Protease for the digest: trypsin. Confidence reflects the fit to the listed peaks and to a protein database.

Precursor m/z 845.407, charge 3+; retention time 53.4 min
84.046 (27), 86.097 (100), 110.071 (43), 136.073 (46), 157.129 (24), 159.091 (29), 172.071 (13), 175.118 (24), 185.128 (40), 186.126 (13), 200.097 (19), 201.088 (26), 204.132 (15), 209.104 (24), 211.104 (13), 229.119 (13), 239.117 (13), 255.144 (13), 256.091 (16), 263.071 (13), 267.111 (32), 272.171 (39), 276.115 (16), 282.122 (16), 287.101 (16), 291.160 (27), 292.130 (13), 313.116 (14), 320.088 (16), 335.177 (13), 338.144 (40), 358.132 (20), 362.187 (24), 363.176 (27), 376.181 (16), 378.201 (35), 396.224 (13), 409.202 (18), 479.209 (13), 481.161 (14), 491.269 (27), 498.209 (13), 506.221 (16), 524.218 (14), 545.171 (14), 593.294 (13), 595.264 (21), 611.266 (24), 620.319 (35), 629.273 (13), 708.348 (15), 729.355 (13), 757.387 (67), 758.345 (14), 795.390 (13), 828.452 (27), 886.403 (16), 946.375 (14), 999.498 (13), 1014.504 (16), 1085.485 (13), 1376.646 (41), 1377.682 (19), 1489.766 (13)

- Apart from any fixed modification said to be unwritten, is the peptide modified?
  Yes: oxidation on M5.

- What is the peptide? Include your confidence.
  IAAGM[Oxidation]DGNAEVIGAYAWAHELSSGK (confidence 99%)

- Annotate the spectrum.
  * 204.132 = y2
* 291.160 = y3
* 378.201 = y4
* 491.269 = y5
* 620.319 = y6
* 757.387 = y7
* 828.452 = y8
* 1014.504 = y9
* 1376.646 = y13
* 1489.766 = y14
* 185.128 = b2
* 946.375 = b10
* 186.126 = y2-H2O
* 886.403 = y17-NH3²⁺
* 396.224 = b5-CH4SO
* 157.129 = a2
* 172.071 = internal GN
* 201.088 = internal AE
* 209.104 = internal AH
* 211.104 = internal EV-H2O
* 229.119 = internal EV
* 239.117 = internal HE-CO
* 263.071 = internal M[Oxidation]D
* 267.111 = internal HE
* 287.101 = internal DGN
* 292.130 = internal GAY
* 320.088 = internal GM[Oxidation]D
* 338.144 = internal AHE
* 358.132 = internal DGNA
* 524.218 = internal WAHE
* 84.046 = immonium E-H2O
* 86.097 = immonium L/I
* 110.071 = immonium H
* 136.073 = immonium Y
* 159.091 = immonium W

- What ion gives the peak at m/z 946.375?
  That peak, m/z 946.375, is b10: the first 10 residues (IAAGMDGNAE), charge 1+.

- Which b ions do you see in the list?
  b2 and b10.

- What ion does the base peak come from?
  Peak at m/z 86.097, assigned immonium L/I: the immonium ion of leucine or isoleucine.

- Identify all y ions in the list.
  y2, y3, y4, y5, y6, y7, y8, y9, y13 and y14.